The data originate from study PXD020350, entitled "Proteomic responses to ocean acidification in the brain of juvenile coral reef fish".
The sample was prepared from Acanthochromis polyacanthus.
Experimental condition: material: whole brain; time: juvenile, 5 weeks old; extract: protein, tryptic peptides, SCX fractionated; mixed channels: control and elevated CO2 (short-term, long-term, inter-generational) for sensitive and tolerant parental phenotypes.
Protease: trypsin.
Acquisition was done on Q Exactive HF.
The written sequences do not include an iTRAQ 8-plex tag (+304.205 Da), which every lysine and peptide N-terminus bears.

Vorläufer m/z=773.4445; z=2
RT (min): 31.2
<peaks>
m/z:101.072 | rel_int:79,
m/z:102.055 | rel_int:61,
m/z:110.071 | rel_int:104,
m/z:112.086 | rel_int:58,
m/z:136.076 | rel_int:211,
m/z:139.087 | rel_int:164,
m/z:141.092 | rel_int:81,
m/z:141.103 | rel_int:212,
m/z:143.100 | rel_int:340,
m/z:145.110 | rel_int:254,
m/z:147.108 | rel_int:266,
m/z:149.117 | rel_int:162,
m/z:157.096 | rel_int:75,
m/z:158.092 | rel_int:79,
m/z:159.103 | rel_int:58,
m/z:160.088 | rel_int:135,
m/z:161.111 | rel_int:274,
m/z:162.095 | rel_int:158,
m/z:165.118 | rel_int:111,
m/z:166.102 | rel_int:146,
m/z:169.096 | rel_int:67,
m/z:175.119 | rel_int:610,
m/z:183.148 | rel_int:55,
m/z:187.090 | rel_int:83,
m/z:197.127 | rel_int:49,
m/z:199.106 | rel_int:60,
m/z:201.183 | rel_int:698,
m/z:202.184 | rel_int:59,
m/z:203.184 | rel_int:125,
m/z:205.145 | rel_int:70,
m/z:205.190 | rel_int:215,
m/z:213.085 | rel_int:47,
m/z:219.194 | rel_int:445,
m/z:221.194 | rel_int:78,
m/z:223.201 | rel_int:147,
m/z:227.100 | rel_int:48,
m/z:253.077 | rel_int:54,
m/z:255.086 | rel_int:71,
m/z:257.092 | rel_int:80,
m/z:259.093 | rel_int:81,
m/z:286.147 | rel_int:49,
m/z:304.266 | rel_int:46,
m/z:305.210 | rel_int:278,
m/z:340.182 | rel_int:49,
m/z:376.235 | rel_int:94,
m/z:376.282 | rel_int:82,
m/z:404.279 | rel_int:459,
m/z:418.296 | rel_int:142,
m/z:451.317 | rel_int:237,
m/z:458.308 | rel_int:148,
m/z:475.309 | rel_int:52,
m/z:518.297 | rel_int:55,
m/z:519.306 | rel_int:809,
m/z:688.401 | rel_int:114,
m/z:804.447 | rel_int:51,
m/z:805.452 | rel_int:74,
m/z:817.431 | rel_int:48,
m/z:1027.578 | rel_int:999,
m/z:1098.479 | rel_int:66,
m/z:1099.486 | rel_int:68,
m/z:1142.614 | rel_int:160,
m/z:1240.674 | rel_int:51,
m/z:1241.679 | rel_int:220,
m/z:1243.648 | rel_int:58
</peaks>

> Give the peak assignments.
immonium E: 102.055
immonium R-NH3: 112.086
y1-NH3: 158.092
y1: 175.119
tag ion: 305.210
a1: 376.282
b1: 404.279
y4: 458.308
b2: 519.306
y6: 688.401
y7: 817.431
y9: 1027.578
y10: 1142.614
b9-H2O: 1240.674

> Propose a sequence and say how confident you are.
1. VDPLETELGIR (secure)